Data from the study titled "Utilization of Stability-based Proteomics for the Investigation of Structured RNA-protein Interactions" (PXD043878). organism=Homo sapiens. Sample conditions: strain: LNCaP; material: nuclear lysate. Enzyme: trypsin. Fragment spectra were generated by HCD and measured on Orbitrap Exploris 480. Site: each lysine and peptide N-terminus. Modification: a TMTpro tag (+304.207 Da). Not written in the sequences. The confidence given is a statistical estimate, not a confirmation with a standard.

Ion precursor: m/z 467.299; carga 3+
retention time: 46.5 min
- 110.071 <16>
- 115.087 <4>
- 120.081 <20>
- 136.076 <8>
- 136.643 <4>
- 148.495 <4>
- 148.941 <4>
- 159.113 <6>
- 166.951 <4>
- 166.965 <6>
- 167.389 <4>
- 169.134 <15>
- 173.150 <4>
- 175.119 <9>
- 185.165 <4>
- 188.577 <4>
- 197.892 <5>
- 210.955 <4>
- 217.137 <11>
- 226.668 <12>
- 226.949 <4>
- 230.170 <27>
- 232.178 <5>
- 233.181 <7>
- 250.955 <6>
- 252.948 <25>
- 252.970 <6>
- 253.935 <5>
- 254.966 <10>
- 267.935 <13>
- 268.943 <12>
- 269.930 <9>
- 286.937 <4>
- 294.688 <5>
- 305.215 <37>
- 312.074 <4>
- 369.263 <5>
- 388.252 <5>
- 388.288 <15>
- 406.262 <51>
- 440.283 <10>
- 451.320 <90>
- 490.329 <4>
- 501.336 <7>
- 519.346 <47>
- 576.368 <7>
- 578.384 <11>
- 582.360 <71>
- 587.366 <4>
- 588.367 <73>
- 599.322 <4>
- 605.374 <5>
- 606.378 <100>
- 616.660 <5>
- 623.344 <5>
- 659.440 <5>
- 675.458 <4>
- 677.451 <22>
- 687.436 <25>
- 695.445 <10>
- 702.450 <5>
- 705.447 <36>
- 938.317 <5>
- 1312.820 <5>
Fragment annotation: 305.215 (tag ion); 406.262 (b_1); 451.320 (y_1); 501.336 (b_2-H2O); 519.346 (b_2); 578.384 (a_3); 582.360 (y_2); 588.367 (b_3-H2O); 606.378 (b_3); 677.451 (a_4); 687.436 (b_4-H2O); 695.445 (y_3); 705.447 (b_4)
Matches:
1. TISVIMK: very high
Modifications: only the fixed ones; Monoisotopic mass: 1398.8766 Da; Intensity explained: 60%; Source protein: Sulfide:quinone oxidoreductase, mitochondrial (SQOR, Q9Y6N5); Order not fixed by the main ion series: none